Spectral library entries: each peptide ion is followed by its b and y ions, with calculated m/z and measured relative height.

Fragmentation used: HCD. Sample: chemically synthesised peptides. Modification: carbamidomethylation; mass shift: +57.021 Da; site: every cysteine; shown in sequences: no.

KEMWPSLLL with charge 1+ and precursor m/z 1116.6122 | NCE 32
245.1860,18 (y2)
258.1448,29 (b2)
389.1853,38 (b3)
542.3548,88 (y5)
575.2646,100 (b4)
672.3174,20 (b5)
728.4341,51 (y6)
872.4335,39 (b7)
985.5176,49 (b8)

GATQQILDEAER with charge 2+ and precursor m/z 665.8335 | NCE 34
129.0659,10 (b2)
175.1190,24 (y1)
230.1135,37 (b3)
304.1616,6 (y2)
358.1721,20 (b4)
375.1987,23 (y3)
486.2307,14 (b5)
504.2412,50 (y4)
599.3148,3 (b6)
619.2682,48 (y5)
732.3522,100 (y6)
827.4258,1 (b8)
845.4363,82 (y7)
956.4683,25 (b9)
973.4949,57 (y8)
1101.5535,11 (y9)
1202.6012,4 (y10)

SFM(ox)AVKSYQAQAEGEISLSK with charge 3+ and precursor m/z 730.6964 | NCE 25
147.1128,7 (y1)
234.1448,6 (y2)
235.1077,7 (b2)
434.2609,12 (y4)
453.1802,20 (b4)
529.7524,9 (b9 2+)
531.2773,8 (y10 2+)
547.3450,10 (y5)
552.2487,22 (b5)
565.2710,12 (b10 2+)
566.7958,6 (y11 2+)
629.3002,26 (b11 2+)
664.8188,22 (b12 2+)
712.3568,11 (y13 2+)
733.4091,71 (y7)
819.9203,22 (y15 2+)
862.4517,85 (y8)
869.4545,20 (y16 2+)
904.9731,30 (y17 2+)
930.4390,8 (b8)
933.4888,100 (y9)
978.4908,69 (y18 2+)
1058.4976,26 (b9)
1061.5474,22 (y10)
1129.5347,26 (b10)
1132.5845,22 (y11)

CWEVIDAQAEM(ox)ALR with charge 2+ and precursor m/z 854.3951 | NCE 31
175.1190,9 (y1)
288.2030,3 (y2)
347.1172,58 (b2)
359.2401,4 (y3)
476.1598,100 (b3)
506.2755,6 (y4)
575.2283,25 (b4)
635.3181,5 (y5)
688.3123,3 (b5)
706.3552,13 (y6)
803.3392,1 (b6)
834.4138,14 (y7)
905.4509,23 (y8)
1002.4349,2 (b8)
1020.4778,49 (y9)
1133.5619,50 (y10)
1232.6304,22 (y11)
1361.6730,20 (y12)

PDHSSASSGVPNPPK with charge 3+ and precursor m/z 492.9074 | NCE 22
147.1128,7 (y1)
171.1128,3 (y3 2+)
244.1656,4 (y2)
276.6606,30 (y5 2+)
298.1272,3 (b6 2+)
341.2183,11 (y3)
341.6432,9 (b7 2+)
385.1592,2 (b8 2+)
398.2216,6 (y8 2+)
413.6699,23 (b9 2+)
463.2041,24 (b10 2+)
552.3140,100 (y5)
595.2471,7 (b6)
708.4039,8 (y7)
795.4359,5 (y8)
826.3326,32 (b9)
925.4010,9 (b10)

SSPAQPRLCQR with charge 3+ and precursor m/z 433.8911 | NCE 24
175.0713,10 (b2)
175.1190,1 (y1)
415.2267,6 (y6 2+)
479.2560,7 (y7 2+)
514.7745,15 (y8 2+)
563.3009,100 (y9 2+)
576.2922,1 (y4)
606.8170,2 (y10 2+)

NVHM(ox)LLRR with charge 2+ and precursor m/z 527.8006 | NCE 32
175.1190,100 (y1)
214.1186,14 (b2)
351.1775,29 (b3)
421.2449,35 (y6 2+)
557.3882,7 (y4)
704.4236,4 (y5)
724.3810,4 (b6)
841.4825,9 (y6)
880.4822,27 (b7)

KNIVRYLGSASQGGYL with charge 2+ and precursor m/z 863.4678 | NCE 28
132.1019,3 (y1)
243.1452,6 (b2)
295.1652,31 (y2)
352.1867,4 (y3)
356.2292,7 (b3)
409.2082,8 (y4)
455.2976,7 (b4)
516.3035,1 (b9 2+)
537.2667,13 (y5)
551.8220,6 (b10 2+)
595.3380,11 (b11 2+)
611.3987,13 (b5)
624.2988,15 (y6)
659.3673,39 (b12 2+)
687.8781,32 (b13 2+)
695.3359,4 (y7)
716.3888,86 (b14 2+)
742.3988,2 (y14 2+)
774.4621,11 (b6)
782.3679,4 (y8)
797.9205,100 (b15 2+)
799.4203,5 (y15 2+)
839.3893,13 (y9)
887.5461,44 (b7)
944.5676,15 (b8)
952.4734,2 (y10)
1031.5996,14 (b9)
1102.6367,30 (b10)
1115.5367,2 (y11)
1189.6688,18 (b11)
1271.6378,8 (y12)
1317.7274,12 (b12)
1370.7063,4 (y13)
1374.7488,3 (b13)
1431.7703,9 (b14)
1483.7904,3 (y14)
1597.8333,2 (y15)

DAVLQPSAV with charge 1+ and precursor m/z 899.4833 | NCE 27
118.0863,1 (y1)
187.0713,8 (b2)
189.1234,1 (y2)
276.1554,3 (y3)
286.1397,62 (b3)
373.2082,100 (y4)
399.2238,34 (b4)
501.2667,13 (y5)
527.2824,20 (b5)
614.3508,3 (y6)
624.3351,2 (b6)
711.3672,2 (b7)
713.4192,1 (y7)
782.4043,6 (b8)

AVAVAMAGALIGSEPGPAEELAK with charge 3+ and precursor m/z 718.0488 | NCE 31
147.1128,12 (y1)
171.1128,33 (b2)
218.1499,5 (y2)
242.1499,42 (b3)
331.2340,2 (y3)
341.2183,10 (b4)
379.2082,15 (y7 2+)
407.7189,2 (y8 2+)
412.2554,8 (b5)
456.2453,48 (y9 2+)
460.2766,6 (y4)
543.2960,4 (b6)
589.3192,5 (y5)
614.3331,12 (b7)
660.3563,4 (y6)
671.3545,9 (b8)
741.3959,3 (y15 2+)
742.3916,22 (b9)
757.4091,17 (y7)
805.4252,3 (y17 2+)
814.4305,19 (y8)
855.4757,14 (b10)
911.4833,100 (y9)
1040.5259,2 (y10)
1127.5579,6 (y11)
1184.5793,19 (y12)
1297.6635,5 (y13)

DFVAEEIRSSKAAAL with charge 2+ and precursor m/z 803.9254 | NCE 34
132.1019,5 (y1)
203.1390,11 (y2)
263.1026,100 (b2)
274.1761,2 (y3)
345.2133,1 (y4)
362.1711,34 (b3)
433.2082,8 (b4)
458.7823,1 (y9 2+)
473.3082,2 (y5)
562.2507,4 (b5)
587.8250,2 (y11 2+)
623.3435,4 (y12 2+)
647.3723,1 (y7)
667.3409,16 (b12 2+)
672.8777,4 (y13 2+)
691.2933,3 (b6)
702.8595,9 (b13 2+)
738.3781,1 (b14 2+)
746.4119,2 (y14 2+)
803.4734,14 (y8)
916.5574,10 (y9)
960.4785,3 (b8)
1045.6000,9 (y10)
1047.5105,2 (b9)
1134.5426,6 (b10)
1174.6426,17 (y11)
1245.6797,40 (y12)
1262.6376,9 (b11)
1333.6747,4 (b12)
1344.7482,9 (y13)
1404.7118,2 (b13)

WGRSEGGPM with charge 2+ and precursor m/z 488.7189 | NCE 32
150.0583,2 (y1)
247.1111,51 (y2)
304.1326,5 (y3)
361.1540,1 (y4)
365.6670,1 (b7 2+)
414.1934,4 (b8 2+)
487.2412,2 (b4)
616.2838,7 (b5)
673.3052,9 (b6)
730.3267,100 (b7)
733.3298,3 (y7)
790.3512,21 (y8)

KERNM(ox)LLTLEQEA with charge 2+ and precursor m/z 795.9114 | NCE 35
219.0975,29 (y2)
347.1561,49 (y3)
394.7078,42 (b6 2+)
414.2459,17 (b3)
451.2498,52 (b7 2+)
476.1987,5 (y4)
501.7737,100 (b8 2+)
528.2889,16 (b4)
558.3157,63 (b9 2+)
622.8370,69 (b10 2+)
675.3243,29 (b5)
686.8663,30 (b11 2+)
690.3304,8 (y6)
751.3876,18 (b12 2+)
788.4083,42 (b6)
901.4924,84 (b7)
1002.5401,34 (b8)
1115.6241,35 (b9)
1244.6667,39 (b10)
1372.7253,5 (b11)